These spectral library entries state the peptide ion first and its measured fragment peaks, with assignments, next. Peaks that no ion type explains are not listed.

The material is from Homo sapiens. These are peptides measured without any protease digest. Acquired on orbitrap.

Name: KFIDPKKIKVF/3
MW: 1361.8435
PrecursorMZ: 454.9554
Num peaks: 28
101.107 4 a1
120.081 52 Imm-F
166.086 50 y1
258.161 8 b2-H2O
259.144 16 b2-NH3
265.153 13 y2
276.171 5 b2
341.254 4 internal IKV
354.250 4 internal PKK
370.281 8 internal KKI
376.184 15 internal FID
381.765 15 y6++
389.252 4 b3
393.250 14 y3
467.333 13 internal PKKI
469.348 18 internal KIKV
476.286 8 a4
486.272 5 b4-H2O
487.256 35 b4-NH3
498.373 3 internal KKIK
504.280 100 b4
506.334 10 y4
595.427 22 internal PKKIK
617.882 4 y10++
634.427 55 y5
694.497 87 internal PKKIKV
762.521 27 y6
1362.853 57 parent
Probability correct: 99%

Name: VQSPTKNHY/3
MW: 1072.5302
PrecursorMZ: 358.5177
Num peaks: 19
84.045 16 Imm-Q-NH3
84.081 71 Imm-K-NH3
101.071 7 Imm-Q
110.072 40 Imm-H
136.076 100 Imm-Y
182.081 40 y1
228.133 14 b2
319.139 17 y2
371.682 7 y6-NH3++
423.708 5 y7++
433.179 9 y3
478.733 9 y8-H2O++
496.238 5 b5-NH3
561.279 19 y4
578.299 9 internal PTKNH
662.322 16 y5
742.348 6 y6-NH3
759.374 82 y6
957.444 37 y8-NH3
Probability correct: 99%

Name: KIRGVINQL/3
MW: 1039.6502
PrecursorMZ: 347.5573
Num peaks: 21
84.043 33 Imm-Q-NH3
84.082 25 Imm-K-NH3
86.097 100 Imm-L/I
87.056 8 Imm-N
101.071 11 Imm-Q
132.102 16 y1
243.134 5 y2-NH3
269.180 3 b5-NH3++
277.693 10 b5++
325.722 6 b6-NH3++
334.234 15 b6++
382.742 21 b7-NH3++
398.286 2 b3
426.282 4 internal IRGV
537.350 13 b5-NH3
554.378 13 b5
639.461 41 a6
650.436 2 b6-NH3
667.462 11 b6
781.503 37 b7
892.534 43 b8-NH3
Probability correct: 99%

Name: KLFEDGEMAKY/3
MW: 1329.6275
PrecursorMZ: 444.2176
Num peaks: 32
101.107 11 a1
102.056 100 Imm-E
104.053 75 Imm-M
120.081 52 Imm-F
136.076 81 Imm-Y
182.082 36 y1
214.192 6 a2
224.176 11 b2-H2O
242.187 18 b2
284.090 9 internal EDG-H2O
293.151 12 y2-NH3
302.099 9 internal EDG
310.177 89 y2
331.181 11 internal MAK
371.242 14 b3-H2O
381.214 74 y3
389.256 30 b3
392.147 11 internal FED
449.169 10 internal FEDG
490.304 6 a4
500.289 8 b4-H2O
512.254 72 y4
518.297 25 b4
615.319 7 b5-H2O
623.288 9 y5-H2O
633.323 22 b5
641.299 6 y5
672.335 15 b6-H2O
690.346 33 b6
801.377 13 b7-H2O
819.387 16 b7
1330.641 77 parent
Probability correct: 99%